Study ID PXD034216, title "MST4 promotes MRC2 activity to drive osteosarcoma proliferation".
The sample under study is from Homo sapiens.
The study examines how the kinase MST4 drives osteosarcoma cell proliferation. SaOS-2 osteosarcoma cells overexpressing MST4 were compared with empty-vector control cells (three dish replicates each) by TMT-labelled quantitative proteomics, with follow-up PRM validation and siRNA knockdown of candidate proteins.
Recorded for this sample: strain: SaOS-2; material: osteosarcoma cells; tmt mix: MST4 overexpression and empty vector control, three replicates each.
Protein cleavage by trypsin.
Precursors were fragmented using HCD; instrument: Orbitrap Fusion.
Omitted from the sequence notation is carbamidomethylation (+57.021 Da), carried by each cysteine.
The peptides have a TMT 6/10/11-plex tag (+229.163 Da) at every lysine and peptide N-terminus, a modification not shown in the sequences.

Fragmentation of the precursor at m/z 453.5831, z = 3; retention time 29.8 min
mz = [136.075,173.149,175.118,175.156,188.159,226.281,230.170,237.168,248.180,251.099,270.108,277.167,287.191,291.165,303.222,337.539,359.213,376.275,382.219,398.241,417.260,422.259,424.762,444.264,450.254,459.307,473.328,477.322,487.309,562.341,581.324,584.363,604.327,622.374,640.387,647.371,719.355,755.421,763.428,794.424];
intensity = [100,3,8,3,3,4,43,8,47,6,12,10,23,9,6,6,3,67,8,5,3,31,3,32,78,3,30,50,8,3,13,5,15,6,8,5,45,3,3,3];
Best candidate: GYPGDYTK
Probability correct: 99%
Calculated mass: 1357.7284 Da
Error: -0.7 ppm
Protein's organism: Homo sapiens
Precursor neutral mass: 1357.727 Da
Order taken from the database: P3-G4
Ion assignments: {"376.275": "y1", "477.322": "y2", "640.387": "y3", "287.191": "b1", "450.254": "b2", "604.327": "b4", "719.355": "b5", "459.307": "y2-18", "622.374": "y3-18", "794.424": "y5-18", "422.259": "a2", "270.108": "PGD internal", "136.075": "immonium Y", "230.170": "intact tag"}